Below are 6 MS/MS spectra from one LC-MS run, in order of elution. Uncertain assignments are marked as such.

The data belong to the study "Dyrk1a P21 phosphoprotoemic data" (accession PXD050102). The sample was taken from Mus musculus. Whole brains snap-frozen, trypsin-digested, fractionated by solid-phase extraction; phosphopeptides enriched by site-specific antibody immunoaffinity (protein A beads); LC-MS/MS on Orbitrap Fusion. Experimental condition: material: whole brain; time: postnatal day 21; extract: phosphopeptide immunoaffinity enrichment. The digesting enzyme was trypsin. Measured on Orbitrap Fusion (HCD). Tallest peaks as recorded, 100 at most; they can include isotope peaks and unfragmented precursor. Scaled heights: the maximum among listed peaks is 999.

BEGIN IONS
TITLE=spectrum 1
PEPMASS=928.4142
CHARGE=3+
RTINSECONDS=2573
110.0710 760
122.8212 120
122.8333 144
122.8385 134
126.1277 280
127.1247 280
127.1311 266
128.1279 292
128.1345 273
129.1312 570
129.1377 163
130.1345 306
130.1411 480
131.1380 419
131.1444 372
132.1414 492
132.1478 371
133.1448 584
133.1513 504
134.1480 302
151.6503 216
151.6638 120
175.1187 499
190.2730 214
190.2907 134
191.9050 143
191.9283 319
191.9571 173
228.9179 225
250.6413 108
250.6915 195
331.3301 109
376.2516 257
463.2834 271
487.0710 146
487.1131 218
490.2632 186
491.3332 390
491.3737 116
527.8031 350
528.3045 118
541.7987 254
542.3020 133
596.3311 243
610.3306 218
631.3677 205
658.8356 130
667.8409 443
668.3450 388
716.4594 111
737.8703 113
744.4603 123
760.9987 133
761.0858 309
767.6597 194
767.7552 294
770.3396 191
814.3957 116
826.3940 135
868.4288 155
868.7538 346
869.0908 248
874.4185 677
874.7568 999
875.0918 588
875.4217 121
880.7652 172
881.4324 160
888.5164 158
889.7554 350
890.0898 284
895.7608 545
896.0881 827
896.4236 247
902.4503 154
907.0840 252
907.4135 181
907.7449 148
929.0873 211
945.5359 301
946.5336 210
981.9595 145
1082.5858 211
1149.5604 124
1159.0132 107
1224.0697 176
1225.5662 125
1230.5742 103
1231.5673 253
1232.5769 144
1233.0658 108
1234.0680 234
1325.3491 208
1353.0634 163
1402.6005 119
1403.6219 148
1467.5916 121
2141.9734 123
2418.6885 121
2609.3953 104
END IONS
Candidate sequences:
1) [TMTpro]-ASPALGSGHHDGSGDS[Phospho]LEM[Oxidation]SSLDR (toss-up, 40%)
2) [TMTpro]-ASPALGSGHHDGSGDSLEM[Oxidation]S[Phospho]SLDR (long shot, 30%)
3) [TMTpro]-ASPALGSGHHDGS[Phospho]GDSLEM[Oxidation]SSLDR (long shot, 15%)
Same sequence; the site is what is uncertain.
Neutral mass: 2782.221 Da
Peaks accounted for for the first candidate:
175.12: y1
490.26: y4
376.25: b1
463.28: b2
631.37: b4
744.46: b5
888.52: b7
945.54: b8
1082.59: b9
541.80: b9++
610.33: b10++
667.84: b11++
658.84: b11-H2O++
716.46: a5
895.76: parent-H3PO4+++
907.08: parent-CH4SO+++
110.07: imm(H)
126.13: reporter
127.12: reporter
127.13: reporter
128.13: reporter
128.13: reporter
129.13: reporter
129.14: reporter
130.13: reporter
130.14: reporter
131.14: reporter
131.14: reporter
132.14: reporter
132.15: reporter
133.14: reporter
133.15: reporter
134.15: reporter
542.30: b9++ isotope
668.35: b11++ isotope
896.09: parent-H3PO4+++ isotope
896.42: parent-H3PO4+++ 2nd isotope
907.41: parent-CH4SO+++ isotope
907.74: parent-CH4SO+++ 2nd isotope
946.53: b8 isotope

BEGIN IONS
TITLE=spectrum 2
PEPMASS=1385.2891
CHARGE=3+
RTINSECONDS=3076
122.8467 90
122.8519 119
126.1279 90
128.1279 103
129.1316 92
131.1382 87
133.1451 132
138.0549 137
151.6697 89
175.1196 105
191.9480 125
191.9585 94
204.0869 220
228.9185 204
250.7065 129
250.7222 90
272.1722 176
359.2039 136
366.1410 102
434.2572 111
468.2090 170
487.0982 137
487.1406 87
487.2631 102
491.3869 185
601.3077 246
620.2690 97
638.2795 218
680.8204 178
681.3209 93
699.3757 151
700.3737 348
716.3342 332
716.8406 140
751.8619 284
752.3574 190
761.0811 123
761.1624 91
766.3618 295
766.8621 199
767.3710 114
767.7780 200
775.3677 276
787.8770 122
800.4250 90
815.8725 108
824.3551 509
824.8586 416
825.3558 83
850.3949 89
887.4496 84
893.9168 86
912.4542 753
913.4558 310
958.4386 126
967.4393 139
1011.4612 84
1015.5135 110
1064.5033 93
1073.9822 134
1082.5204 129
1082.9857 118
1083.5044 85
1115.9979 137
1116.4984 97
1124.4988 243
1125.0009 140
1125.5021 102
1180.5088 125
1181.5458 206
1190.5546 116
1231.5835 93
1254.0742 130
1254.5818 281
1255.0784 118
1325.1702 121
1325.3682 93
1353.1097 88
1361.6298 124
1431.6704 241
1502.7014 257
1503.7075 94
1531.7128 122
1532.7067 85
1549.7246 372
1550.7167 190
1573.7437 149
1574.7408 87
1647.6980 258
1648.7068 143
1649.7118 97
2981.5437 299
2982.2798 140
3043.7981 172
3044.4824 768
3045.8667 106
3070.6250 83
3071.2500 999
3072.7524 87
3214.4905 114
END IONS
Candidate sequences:
1) [TMTpro]-EGAHTSGASEEAAAGSSESGSTLQPPSADST[Phospho]PDVNQSPR (likely, 65%)
2) [TMTpro]-EGAHTSGASEEAAAGSSESGSTLQPPSADS[Phospho]TPDVNQSPR (long shot, 30%)
Same sequence; the site is what is uncertain.
Neutral mass: 4152.845 Da
Peaks accounted for for the first candidate:
175.12: y1
272.17: y2
359.20: y3
487.26: y4
601.31: y5
700.37: y6
912.45: y8
1180.51: y10
1647.70: y15
824.36: y15++
434.26: b1
699.38: b4
800.43: b5
887.45: b6
1015.51: b8
1231.58: b10
680.82: b11++
1431.67: b12
716.33: b12++
1502.70: b13
751.86: b13++
1573.74: b14
815.87: b15++
967.44: b18++
1082.99: b21++
1254.07: b24++
1082.52: y10-H3PO4
1549.72: y15-H3PO4
775.37: y15-H3PO4++
1353.11: y27-H2O++
850.39: b16-H2O++
893.92: b17-H2O++
958.44: b18-H2O++
1073.98: b21-H2O++
1124.50: b22-H2O++
468.21: internal PPSAD
126.13: reporter
128.13: reporter
129.13: reporter
131.14: reporter
133.15: reporter
681.32: b11++ isotope
716.84: b12++ isotope
752.36: b13++ isotope
824.86: y15++ isotope
825.36: y15++ 2nd isotope
913.46: y8 isotope
1125.00: b22-H2O++ isotope
1125.50: b22-H2O++ 2nd isotope
1254.58: b24++ isotope
1255.08: b24++ 2nd isotope
1503.71: b13 isotope
1550.72: y15-H3PO4 isotope
1574.74: b14 isotope
1648.71: y15 isotope
1649.71: y15 2nd isotope

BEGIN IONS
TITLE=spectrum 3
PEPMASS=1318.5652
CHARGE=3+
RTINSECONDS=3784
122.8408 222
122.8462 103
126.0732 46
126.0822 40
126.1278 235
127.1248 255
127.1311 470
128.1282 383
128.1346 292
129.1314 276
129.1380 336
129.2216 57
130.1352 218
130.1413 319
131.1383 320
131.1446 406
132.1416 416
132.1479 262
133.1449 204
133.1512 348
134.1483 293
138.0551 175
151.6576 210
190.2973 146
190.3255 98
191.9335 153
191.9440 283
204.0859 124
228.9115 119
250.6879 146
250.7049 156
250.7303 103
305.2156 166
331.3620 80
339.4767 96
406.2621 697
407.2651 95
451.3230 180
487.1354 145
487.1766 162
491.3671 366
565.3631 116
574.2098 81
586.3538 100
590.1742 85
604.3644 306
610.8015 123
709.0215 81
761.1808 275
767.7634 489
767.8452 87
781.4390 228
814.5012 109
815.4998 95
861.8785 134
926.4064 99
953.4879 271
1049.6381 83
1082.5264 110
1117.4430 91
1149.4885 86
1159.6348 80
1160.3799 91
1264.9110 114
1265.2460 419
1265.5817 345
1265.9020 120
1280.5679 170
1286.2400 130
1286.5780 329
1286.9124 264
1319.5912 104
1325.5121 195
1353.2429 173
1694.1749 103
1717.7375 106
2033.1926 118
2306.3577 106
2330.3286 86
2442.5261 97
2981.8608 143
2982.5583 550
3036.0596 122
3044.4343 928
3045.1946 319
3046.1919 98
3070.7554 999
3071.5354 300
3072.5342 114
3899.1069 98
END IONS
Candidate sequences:
1) [TMTpro]-TPTPLM[Oxidation]ANDS[Phospho]TETSEAGEEEEDHEGDSENK[TMTpro] (toss-up, 45%)
2) [TMTpro]-TPTPLM[Oxidation]ANDSTETS[Phospho]EAGEEEEDHEGDSENK[TMTpro] (long shot, 20%)
3) [TMTpro]-TPTPLM[Oxidation]ANDST[Phospho]ETSEAGEEEEDHEGDSENK[TMTpro] (long shot, 15%)
4) [TMTpro]-TPTPLM[Oxidation]ANDSTET[Phospho]SEAGEEEEDHEGDSENK[TMTpro] (long shot, 10%)
Same sequence; the site is what is uncertain.
Neutral mass: 3952.674 Da
Peaks accounted for for the first candidate:
451.32: y1
565.36: y2
781.44: y4
953.49: y6
1082.53: y7
406.26: b1
604.36: b3
814.50: b5
586.35: b3-H2O
305.22: tag ion
126.13: reporter
127.12: reporter
127.13: reporter
128.13: reporter
128.13: reporter
129.13: reporter
129.14: reporter
130.14: reporter
130.14: reporter
131.14: reporter
131.14: reporter
132.14: reporter
132.15: reporter
133.14: reporter
133.15: reporter
134.15: reporter
407.27: b1 isotope
815.50: b5 isotope

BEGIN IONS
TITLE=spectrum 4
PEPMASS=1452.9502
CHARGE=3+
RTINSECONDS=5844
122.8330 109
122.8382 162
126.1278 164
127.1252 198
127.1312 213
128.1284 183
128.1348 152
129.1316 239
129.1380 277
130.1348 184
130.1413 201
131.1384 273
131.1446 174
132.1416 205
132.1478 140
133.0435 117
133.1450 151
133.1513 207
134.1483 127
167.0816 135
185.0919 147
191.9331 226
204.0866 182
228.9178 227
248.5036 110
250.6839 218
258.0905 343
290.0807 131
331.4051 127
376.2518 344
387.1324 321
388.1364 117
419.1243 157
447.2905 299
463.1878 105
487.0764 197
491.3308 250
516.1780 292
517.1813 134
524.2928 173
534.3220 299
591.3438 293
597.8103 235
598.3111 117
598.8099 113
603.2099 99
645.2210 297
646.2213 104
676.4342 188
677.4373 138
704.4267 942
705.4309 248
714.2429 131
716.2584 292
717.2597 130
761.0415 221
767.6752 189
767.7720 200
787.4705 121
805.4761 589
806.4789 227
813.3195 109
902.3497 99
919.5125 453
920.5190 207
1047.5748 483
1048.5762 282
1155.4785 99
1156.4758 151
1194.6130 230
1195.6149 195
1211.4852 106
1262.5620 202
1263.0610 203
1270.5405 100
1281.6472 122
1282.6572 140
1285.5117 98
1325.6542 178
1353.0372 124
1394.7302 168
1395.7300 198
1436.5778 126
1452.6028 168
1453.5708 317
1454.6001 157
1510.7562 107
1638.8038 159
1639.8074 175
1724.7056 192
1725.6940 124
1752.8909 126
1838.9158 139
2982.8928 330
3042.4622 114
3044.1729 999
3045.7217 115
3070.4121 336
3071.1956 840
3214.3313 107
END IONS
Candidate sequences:
1) [TMTpro]-AASGITNQM[Oxidation]SIDELSPC[Carbamidomethyl]EEEAPSS[Phospho]PAEDEHNQNGNLD (likely, 65%)
2) [TMTpro]-AASGITNQM[Oxidation]SIDELSPC[Carbamidomethyl]EEEAPS[Phospho]SPAEDEHNQNGNLD (long shot, 20%)
Same sequence; the site is what is uncertain.
Neutral mass: 4355.829 Da
Peaks accounted for for the first candidate:
1155.48: y10
902.35: y16++
376.25: b1
447.29: b2
534.32: b3
591.34: b4
704.43: b5
805.48: b6
919.51: b7
1047.57: b8
1194.61: b9
1281.65: b10
1394.73: b11
1638.80: b13
1838.92: b15
787.47: b6-H2O
676.43: a5
387.13: internal PC[Carbamidomethyl]E
388.14: internal EEE
419.12: internal C[Carbamidomethyl]EE
463.19: internal M[Oxidation]SID
516.18: internal PC[Carbamidomethyl]EE
645.22: internal PC[Carbamidomethyl]EEE
716.26: internal PC[Carbamidomethyl]EEEA
133.04: imm(C(cam))
126.13: reporter
127.13: reporter
127.13: reporter
128.13: reporter
128.13: reporter
129.13: reporter
129.14: reporter
130.13: reporter
130.14: reporter
131.14: reporter
131.14: reporter
132.14: reporter
132.15: reporter
133.15: reporter
133.15: reporter
134.15: reporter
517.18: internal PC[Carbamidomethyl]EE isotope
646.22: internal PC[Carbamidomethyl]EEE isotope
677.44: a5 isotope
705.43: b5 isotope
717.26: internal PC[Carbamidomethyl]EEEA isotope
806.48: b6 isotope
920.52: b7 isotope
1048.58: b8 isotope
1195.61: b9 isotope
1282.66: b10 isotope
1395.73: b11 isotope
1639.81: b13 isotope

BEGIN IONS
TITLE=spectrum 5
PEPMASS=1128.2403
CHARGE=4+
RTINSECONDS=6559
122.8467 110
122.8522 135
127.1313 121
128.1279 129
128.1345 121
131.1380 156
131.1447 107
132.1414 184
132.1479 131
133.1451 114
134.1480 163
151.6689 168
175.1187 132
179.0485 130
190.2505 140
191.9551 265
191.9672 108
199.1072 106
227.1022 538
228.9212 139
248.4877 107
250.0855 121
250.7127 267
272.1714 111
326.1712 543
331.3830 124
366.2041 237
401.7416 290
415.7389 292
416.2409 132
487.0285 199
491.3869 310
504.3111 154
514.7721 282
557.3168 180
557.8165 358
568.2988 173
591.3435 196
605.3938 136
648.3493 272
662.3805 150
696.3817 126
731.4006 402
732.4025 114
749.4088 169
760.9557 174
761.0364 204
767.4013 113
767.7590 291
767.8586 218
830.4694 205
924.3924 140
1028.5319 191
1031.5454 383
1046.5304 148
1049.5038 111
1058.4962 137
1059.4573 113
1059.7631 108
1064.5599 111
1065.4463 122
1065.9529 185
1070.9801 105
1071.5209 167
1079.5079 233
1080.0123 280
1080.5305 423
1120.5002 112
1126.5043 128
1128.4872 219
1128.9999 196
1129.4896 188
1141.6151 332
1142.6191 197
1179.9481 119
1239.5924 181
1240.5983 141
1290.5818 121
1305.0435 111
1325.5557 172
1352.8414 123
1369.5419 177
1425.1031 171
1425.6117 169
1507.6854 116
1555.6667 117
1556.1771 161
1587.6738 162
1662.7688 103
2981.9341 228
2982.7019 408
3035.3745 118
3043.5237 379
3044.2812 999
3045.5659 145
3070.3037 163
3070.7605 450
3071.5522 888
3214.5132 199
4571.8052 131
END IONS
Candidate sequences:
1) [TMTpro]-AQSAS[Phospho]VES[Phospho]IPEVLEEC[Carbamidomethyl]TSPADHSDSASVHDM[Oxidation]DYVNPR (likely, 80%)
2) none of these (long shot, 20%)
Neutral mass: 4508.932 Da
Peaks accounted for:
175.12: y1
272.17: y2
648.35: y5
504.31: b2
591.34: b3
662.38: b4
731.40: b5-H3PO4
830.47: b6-H3PO4
1126.50: b8-H3PO4
1239.59: b9-H3PO4
127.13: reporter
128.13: reporter
128.13: reporter
131.14: reporter
131.14: reporter
132.14: reporter
132.15: reporter
133.15: reporter
134.15: reporter
732.40: b5-H3PO4 isotope
1240.60: b9-H3PO4 isotope

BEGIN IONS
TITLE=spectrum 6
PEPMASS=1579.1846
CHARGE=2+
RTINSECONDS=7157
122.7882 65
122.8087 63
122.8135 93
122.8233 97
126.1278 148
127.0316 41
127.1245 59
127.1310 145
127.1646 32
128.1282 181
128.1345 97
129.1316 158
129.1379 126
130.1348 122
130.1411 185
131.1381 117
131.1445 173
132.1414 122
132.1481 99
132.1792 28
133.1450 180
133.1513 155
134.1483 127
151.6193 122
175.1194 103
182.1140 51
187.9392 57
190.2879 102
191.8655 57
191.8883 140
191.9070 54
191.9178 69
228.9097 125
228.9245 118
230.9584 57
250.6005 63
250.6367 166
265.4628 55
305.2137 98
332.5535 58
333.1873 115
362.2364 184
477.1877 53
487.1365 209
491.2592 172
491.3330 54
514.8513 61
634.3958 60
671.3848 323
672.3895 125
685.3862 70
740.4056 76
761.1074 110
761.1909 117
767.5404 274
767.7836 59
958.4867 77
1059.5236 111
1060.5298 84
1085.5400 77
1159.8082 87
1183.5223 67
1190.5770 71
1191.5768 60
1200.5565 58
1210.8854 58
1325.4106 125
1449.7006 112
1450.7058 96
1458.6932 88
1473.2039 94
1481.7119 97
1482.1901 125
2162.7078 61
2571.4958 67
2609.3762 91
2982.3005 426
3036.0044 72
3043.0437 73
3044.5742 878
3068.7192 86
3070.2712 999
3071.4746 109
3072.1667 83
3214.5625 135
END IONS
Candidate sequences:
1) [TMTpro]-GPPEGSETMPYIDES[Phospho]PTM[Oxidation]S[Phospho]PQLSAR (very likely, 85%)
2) none of these (long shot, 15%)
Mods: a TMTpro tag on the N-terminus, phosphorylation on S15, oxidation on M18 and phosphorylation on S19
Bond coverage: 9 of 24
Neutral mass: 3156.355 Da
Order not shown by the fragments: P2-E4, G5-E7, P10-S15, P16-S19, P20-L22, S23-A24
Peaks accounted for:
175.12: y1
333.19: y3
671.38: y6
1183.52: y10
362.24: b1
685.39: b4
958.49: b7
1059.52: b8
1190.58: b9
740.41: y7-H3PO4
1085.54: y10-H3PO4
305.21: tag ion
126.13: reporter
127.12: reporter
127.13: reporter
128.13: reporter
128.13: reporter
129.13: reporter
129.14: reporter
130.13: reporter
130.14: reporter
131.14: reporter
131.14: reporter
132.14: reporter
132.15: reporter
133.15: reporter
133.15: reporter
134.15: reporter
672.39: y6 isotope
1060.53: b8 isotope
1191.58: b9 isotope